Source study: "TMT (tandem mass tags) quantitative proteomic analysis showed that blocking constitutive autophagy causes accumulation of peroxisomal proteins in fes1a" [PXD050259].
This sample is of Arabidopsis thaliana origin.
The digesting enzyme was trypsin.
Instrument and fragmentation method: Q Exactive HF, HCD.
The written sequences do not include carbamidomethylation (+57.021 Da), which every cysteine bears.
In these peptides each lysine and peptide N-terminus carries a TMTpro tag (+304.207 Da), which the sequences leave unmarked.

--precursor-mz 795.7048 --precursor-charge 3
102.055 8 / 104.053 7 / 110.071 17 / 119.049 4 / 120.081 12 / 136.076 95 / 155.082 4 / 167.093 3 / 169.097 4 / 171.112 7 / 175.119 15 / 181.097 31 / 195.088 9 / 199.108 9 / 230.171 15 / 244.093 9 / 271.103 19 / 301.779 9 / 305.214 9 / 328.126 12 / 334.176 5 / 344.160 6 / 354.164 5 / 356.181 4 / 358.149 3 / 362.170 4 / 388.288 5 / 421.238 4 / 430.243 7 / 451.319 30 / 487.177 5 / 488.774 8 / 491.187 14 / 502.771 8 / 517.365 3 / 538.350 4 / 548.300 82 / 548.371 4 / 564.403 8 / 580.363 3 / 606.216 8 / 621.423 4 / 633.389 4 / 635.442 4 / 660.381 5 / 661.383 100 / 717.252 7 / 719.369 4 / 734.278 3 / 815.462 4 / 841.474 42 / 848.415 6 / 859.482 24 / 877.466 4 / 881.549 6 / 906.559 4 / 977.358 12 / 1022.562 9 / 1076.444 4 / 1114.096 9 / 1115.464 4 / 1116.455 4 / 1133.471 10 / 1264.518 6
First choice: GADIPTYVMGVNEQDYGHD
ID confidence: 0.99
Molecular formula: C97[13C]7H154N24[15N]2O36S
Calculated monoisotopic mass: 2384.0915 Da
Share of listed intensity explained: 71%
Cleavages seen: 11 of 18
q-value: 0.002
Observed mass: 2384.093 Da
Cleavage: one end was not made by the enzyme
Residues whose order the peaks leave open: G1-D3, P5-T6, V8-G10, N12-E13, H18-D19
Fragment annotation:
102.055 8 imm(E) / 104.053 7 imm(M) / 110.071 17 imm(H) / 119.049 4 n/a / 120.081 12 n/a / 136.076 95 imm(Y) / 155.082 4 n/a / 167.093 3 internal GH-CO / 169.097 4 n/a / 171.112 7 internal PT-CO / 175.119 15 n/a / 181.097 31 internal PT-H2O / 195.088 9 internal GH / 199.108 9 internal PT / 230.171 15 n/a / 244.093 9 internal NE / 271.103 19 y(2) / 301.779 9 n/a / 305.214 9 intact tag / 328.126 12 y(3) / 334.176 5 n/a / 344.160 6 internal PTY-H2O / 354.164 5 n/a / 356.181 4 n/a / 358.149 3 internal YGH / 362.170 4 internal PTY / 388.288 5 n/a / 421.238 4 n/a / 430.243 7 n/a / 451.319 30 n/a / 487.177 5 internal NEQD / 488.774 8 n/a / 491.187 14 y(4) / 502.771 8 n/a / 517.365 3 n/a / 538.350 4 n/a / 548.300 82 b(3) / 548.371 4 n/a / 564.403 8 n/a / 580.363 3 n/a / 606.216 8 y(5) / 621.423 4 n/a / 633.389 4 a(4) / 635.442 4 n/a / 660.381 5 n/a / 661.383 100 b(4) / 717.252 7 y(6)-NH3 / 719.369 4 n/a / 734.278 3 y(6) / 815.462 4 n/a / 841.474 42 b(6)-H2O / 848.415 6 n/a / 859.482 24 b(6) / 877.466 4 n/a / 881.549 6 n/a / 906.559 4 n/a / 977.358 12 y(8) / 1022.562 9 b(7) / 1076.444 4 y(9) / 1114.096 9 n/a / 1115.464 4 n/a / 1116.455 4 n/a / 1133.471 10 n/a / 1264.518 6 n/a